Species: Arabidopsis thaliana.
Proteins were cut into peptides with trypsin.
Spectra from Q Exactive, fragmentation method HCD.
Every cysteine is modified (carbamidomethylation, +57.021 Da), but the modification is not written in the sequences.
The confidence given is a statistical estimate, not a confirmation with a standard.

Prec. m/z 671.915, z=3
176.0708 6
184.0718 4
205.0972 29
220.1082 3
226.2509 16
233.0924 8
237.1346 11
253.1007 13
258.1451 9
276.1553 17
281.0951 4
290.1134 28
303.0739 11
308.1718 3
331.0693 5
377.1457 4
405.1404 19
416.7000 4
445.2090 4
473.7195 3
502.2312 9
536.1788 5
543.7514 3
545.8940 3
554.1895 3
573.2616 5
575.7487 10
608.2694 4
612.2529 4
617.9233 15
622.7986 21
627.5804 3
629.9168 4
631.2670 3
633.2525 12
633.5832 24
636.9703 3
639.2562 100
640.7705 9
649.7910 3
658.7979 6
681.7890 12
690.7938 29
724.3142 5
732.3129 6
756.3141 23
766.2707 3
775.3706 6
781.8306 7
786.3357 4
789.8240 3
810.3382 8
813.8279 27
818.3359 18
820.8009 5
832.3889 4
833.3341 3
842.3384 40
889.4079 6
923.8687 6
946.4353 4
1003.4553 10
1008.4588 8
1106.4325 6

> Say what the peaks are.
276.1553  y(2) +EK
775.3706  y(8)
832.3889  y(9) +G
416.7000  y(9)++
889.4079  y(10) +G
445.2090  y(10)++
946.4353  y(11) +G
473.7195  y(11)++
1003.4553  y(12) +G
502.2312  y(12)++
575.7487  y(13)++ +M[+15.9949]
690.7938  y(15)++ +TE
756.3141  y(16)++ +M
813.8279  y(17)++ +D
842.3384  y(18)++ +G
923.8687  y(19)++ +Y
331.0693  b(2) +S[+79.9663]Y
258.1451  y(2)-H2O
543.7514  y(13)-CH4SO++
631.2670  y(14)-H2O++
658.7979  y(15)-CH4SO++
681.7890  y(15)-H2O++
724.3142  y(16)-CH4SO++
781.8306  y(17)-CH4SO++
810.3382  y(18)-CH4SO++
833.3341  y(18)-H2O++
233.0924  b(2)-H3PO4
290.1134  b(3)-H3PO4
405.1404  b(4)-H3PO4
536.1788  b(5)-H3PO4
766.2707  b(7)-H3PO4
820.8009  b(18)-H3PO4++
303.0739  a(2)
639.2562  p-H3PO4+++

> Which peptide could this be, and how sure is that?
S[+79.9663]YGDMTEM[+15.9949]GGGGGGGGRDEK (99%)

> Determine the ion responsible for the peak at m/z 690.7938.
The annotation at m/z 690.7938 is y(15)++, which stands for the last 15 residues (TEMGGGGGGGGRDEK), charge 2+.

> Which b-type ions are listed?
b2.

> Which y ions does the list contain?
y2, y8, y9, y10, y11, y12, y13, y15, y16, y17, y18 and y19.